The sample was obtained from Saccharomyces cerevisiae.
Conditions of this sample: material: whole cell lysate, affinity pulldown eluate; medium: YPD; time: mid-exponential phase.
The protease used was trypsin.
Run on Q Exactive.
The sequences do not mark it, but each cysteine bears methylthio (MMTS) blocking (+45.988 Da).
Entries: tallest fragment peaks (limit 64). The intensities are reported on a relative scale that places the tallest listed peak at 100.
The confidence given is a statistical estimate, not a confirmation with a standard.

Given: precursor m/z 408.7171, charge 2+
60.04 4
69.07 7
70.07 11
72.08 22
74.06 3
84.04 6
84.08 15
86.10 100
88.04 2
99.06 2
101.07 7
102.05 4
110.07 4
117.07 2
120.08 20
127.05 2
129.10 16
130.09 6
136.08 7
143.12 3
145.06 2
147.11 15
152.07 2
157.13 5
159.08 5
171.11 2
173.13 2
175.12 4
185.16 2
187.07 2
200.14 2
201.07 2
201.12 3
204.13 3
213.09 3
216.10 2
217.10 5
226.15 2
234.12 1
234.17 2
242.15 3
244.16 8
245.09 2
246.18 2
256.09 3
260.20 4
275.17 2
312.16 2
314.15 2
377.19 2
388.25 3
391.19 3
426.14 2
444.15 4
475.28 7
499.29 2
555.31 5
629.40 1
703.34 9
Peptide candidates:
1) FNPDVPK | highly likely
Mods: none
Elemental formula: C38H57N9O11
Theoretical neutral mass: 815.4178 Da
Error: +2.3 ppm
Bonds covered: 3 of 6
Protein match: U3 small nucleolar RNA-associated protein 6 (UTP6, Q02354)
Location: 174-180
Precursor neutral mass: 815.420 Da
Stretches of unproven order: F1-N2, P3-V5
Fragment annotation: 70.07 = immonium P, 72.08 = immonium V, 84.08 = immonium K-NH3, 88.04 = immonium D, 120.08 = immonium F, 129.10 = y(1)-H2O, 130.09 = y(1)-NH3, 147.11 = y(1), 226.15 = y(2)-H2O, 234.12 = a(2), 244.16 = y(2), 245.09 = b(2)-NH3, 312.16 = int(PDV), 555.31 = y(5)